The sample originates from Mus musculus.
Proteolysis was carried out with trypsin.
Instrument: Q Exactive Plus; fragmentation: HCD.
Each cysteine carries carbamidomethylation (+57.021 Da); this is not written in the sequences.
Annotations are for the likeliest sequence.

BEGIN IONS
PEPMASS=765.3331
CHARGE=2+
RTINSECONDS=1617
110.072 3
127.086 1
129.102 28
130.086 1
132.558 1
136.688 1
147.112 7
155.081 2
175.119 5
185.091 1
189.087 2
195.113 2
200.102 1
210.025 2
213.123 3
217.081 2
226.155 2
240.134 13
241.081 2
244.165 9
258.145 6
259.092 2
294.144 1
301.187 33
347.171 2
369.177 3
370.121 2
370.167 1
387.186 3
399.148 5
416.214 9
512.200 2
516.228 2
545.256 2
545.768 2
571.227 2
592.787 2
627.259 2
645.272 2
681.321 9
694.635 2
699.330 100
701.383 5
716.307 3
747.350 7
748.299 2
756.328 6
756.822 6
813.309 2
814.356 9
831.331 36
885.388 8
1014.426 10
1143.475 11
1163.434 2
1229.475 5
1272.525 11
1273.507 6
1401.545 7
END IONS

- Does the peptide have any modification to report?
  No.

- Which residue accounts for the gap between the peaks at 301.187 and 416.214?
  The gap is 115.027, which matches aspartate (D), residue mass 115.027.

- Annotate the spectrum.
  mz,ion
147.112,y1+ +K
244.165,y2+ +P
301.187,y3+ +G
416.214,y4+ +D
545.256,y5+ +E
699.330,y7+ +PG
814.356,y8+ +D
885.388,y9+ +A
1014.426,y10+ +E
1143.475,y11+ +E
1272.525,y12+ +E
258.145,b2+ +KE
387.186,b3+ +E
516.228,b4+ +E
645.272,b5+ +E
716.307,b6+ +A
831.331,b7+ +D
1229.475,b11+
129.102,y1-H2O+
130.086,y1-NH3+
226.155,y2-H2O+
681.321,y7-H2O+
240.134,b2-H2O+
369.177,b3-H2O+
627.259,b5-H2O+
756.328,precursor-H2O++
756.822,precursor-NH3++
127.086,int PG-CO
155.081,int PG
241.081,int EE-H2O
259.092,int EE
399.148,int DPGE

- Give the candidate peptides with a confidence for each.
  - KEEEEADPGEDGPK: 99%